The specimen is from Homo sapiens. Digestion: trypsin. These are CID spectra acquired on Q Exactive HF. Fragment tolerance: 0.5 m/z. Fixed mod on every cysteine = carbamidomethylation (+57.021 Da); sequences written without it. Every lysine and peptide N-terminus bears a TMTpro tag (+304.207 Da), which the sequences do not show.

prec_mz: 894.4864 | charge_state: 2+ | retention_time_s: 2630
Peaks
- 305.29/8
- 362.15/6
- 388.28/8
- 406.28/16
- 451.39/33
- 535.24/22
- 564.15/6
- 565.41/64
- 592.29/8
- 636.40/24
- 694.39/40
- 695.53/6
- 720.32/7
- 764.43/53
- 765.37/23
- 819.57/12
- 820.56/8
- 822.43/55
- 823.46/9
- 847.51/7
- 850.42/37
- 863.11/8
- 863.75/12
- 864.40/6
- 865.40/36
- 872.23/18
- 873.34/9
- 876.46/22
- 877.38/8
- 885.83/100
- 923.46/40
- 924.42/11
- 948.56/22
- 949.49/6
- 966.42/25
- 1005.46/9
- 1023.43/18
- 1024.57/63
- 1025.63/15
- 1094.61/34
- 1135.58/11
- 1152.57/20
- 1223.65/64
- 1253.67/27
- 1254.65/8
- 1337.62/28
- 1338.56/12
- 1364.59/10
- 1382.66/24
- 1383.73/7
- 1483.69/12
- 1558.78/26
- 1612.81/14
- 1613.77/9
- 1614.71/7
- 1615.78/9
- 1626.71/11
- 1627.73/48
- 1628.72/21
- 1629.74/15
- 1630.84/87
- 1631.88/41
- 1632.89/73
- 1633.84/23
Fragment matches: 406.28: b1, 451.39: y1, 535.24: b2, 565.41: y2, 636.40: b3, 694.39: y3, 695.53: y3 iso1, 764.43: b4, 822.43: y5, 823.46: y5 iso1, 847.51: b5-H2O, 865.40: b5, 885.83: p-H2O^2, 923.46: y6, 924.42: y6 iso1, 948.56: b6-H2O, 966.42: b6, 1005.46: b7-H2O, 1023.43: b7, 1024.57: y7, 1025.63: y7 iso1, 1094.61: b8, 1135.58: y8-NH3, 1152.57: y8, 1223.65: b9, 1253.67: y9, 1254.65: y9 iso1, 1337.62: b10, 1338.56: b10 iso1, 1382.66: y10, 1383.73: y10 iso1
Leading candidate: TETQTTGAENK [99%]
Elemental formula: C62[13C]14H128N16[15N]4O28
Calculated monoisotopic mass: 1786.9558 Da
Precursor error: +1.4 ppm
Protein match: Kanadaptin (SLC4A1AP, Q9BWU0)
Location: 535-545
Neutral mass: 1786.958 Da
Order not shown by the fragments: none